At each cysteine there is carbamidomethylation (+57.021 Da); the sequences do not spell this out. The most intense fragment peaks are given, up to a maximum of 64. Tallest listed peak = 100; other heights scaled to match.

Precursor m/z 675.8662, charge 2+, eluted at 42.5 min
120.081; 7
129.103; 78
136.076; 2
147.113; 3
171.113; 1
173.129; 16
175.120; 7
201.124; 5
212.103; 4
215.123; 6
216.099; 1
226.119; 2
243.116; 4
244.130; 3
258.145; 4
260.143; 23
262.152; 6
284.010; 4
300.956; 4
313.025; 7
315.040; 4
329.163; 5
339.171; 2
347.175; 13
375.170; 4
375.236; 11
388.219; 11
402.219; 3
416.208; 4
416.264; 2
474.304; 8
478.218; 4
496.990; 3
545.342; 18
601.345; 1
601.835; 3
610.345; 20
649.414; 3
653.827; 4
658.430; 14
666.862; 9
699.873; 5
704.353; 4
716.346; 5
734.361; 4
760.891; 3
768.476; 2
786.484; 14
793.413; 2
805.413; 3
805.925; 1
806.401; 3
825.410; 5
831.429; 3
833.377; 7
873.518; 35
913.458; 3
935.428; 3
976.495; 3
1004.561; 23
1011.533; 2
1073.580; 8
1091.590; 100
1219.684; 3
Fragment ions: y1 +R at 175.120; y2 +S at 262.152; y3 +L at 375.236; y4 +V at 474.304; y5 +A at 545.342; y6 +L at 658.430; y7 +Q at 786.484; y8 +S at 873.518; y9 +M at 1004.561; y10 +S at 1091.590; y11 +K at 1219.684; y11^2+ at 610.345; b2 +MK at 260.143; b3 +S at 347.175; b4 +M at 478.218; b7 +SQL at 806.401; b9 +AV at 976.495; y7-H2O at 768.476; y10-H2O at 1073.580; y11-H2O^2+ at 601.345; y11-NH3^2+ at 601.835; b2-NH3 at 243.116; b3-H2O at 329.163; parent-H2O^2+ at 666.862; int. AV at 171.113; int. LS-CO at 173.129; int. LS at 201.124; int. SQ at 216.099
Rank 1: MKSMSQLAVLSR [99%]
Explained intensity: 63% | Protein: Ubiquitin carboxyl-terminal hydrolase 47 (USP47, Q96K76) | Organism: Homo sapiens | Measured neutral mass: 1349.718 Da

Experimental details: Taxon: Homo sapiens. Proteins were proteolysed with trypsin. How were the ions fragmented? By HCD.